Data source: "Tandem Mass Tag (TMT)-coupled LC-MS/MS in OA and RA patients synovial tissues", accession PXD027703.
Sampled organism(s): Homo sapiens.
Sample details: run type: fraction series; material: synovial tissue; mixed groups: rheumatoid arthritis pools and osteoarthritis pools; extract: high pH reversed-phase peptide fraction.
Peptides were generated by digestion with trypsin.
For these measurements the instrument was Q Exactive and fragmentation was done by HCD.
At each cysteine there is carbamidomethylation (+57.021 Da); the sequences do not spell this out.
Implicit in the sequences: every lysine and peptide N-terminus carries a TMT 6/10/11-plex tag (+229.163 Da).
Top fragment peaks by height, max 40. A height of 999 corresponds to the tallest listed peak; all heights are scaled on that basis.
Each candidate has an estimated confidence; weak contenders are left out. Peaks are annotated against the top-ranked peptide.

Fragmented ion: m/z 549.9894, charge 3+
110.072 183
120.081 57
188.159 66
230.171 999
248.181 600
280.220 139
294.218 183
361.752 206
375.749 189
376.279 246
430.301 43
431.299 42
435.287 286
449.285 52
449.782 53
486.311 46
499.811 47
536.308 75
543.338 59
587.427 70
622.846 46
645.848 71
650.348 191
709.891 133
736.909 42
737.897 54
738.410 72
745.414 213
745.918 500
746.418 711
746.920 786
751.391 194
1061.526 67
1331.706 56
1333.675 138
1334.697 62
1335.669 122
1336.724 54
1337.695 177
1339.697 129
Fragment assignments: immonium F (120.081); cleaved tag (230.171); b1^2 (294.218); b2^2 (375.749); y1 (376.279); b3^2 (449.285); b4^2 (499.811); y2 (536.308); b1 (587.427); y3 (650.348); y4 (751.391); y6 (1061.526)
Candidate: KYFTNCK
Conf.: 99%
Could also be: none
Modified residues: only the fixed ones; Calculated mass: 1646.9423 Da; Share of listed intensity explained: 32%; Backbone bonds with an ion: 6 of 6; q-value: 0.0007; Protein: Transforming growth factor-beta-induced protein ig-h3 (TGFBI, Q15582); Residues: 60-66; Organism: Homo sapiens; Residues the ladder does not order: none